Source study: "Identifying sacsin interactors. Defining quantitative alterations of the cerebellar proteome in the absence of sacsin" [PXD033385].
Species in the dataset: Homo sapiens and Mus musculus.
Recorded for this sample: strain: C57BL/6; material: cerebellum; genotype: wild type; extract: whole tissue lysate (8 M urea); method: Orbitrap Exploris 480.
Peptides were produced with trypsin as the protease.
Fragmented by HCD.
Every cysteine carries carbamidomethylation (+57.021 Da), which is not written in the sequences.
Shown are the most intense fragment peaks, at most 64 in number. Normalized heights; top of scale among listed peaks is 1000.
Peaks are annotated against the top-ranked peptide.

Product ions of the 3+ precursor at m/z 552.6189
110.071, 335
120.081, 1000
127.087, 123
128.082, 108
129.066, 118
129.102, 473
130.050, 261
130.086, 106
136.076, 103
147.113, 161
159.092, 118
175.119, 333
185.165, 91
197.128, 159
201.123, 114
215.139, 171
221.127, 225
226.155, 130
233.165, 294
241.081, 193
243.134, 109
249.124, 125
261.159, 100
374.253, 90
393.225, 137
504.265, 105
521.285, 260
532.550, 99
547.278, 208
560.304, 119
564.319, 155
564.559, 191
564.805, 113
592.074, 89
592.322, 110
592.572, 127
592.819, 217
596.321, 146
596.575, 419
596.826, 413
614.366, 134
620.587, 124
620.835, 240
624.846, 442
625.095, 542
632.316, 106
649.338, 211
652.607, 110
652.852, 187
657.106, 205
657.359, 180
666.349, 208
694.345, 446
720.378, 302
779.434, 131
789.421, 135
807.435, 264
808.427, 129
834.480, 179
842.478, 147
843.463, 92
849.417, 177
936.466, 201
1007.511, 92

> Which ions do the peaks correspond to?
175.119 → y1
393.225 → y3
521.285 → y4
649.338 → y5
720.378 → y6
849.417 → y7
547.278 → b4
694.345 → b5
807.435 → b6
936.466 → b7
1007.511 → b8
504.265 → b8^2
632.316 → b10^2
789.421 → b6-H2O
666.349 → a5
779.434 → a6
120.081 → imm F
159.092 → imm W

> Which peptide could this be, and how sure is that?
RWFGFLEAQQAFR - 0.99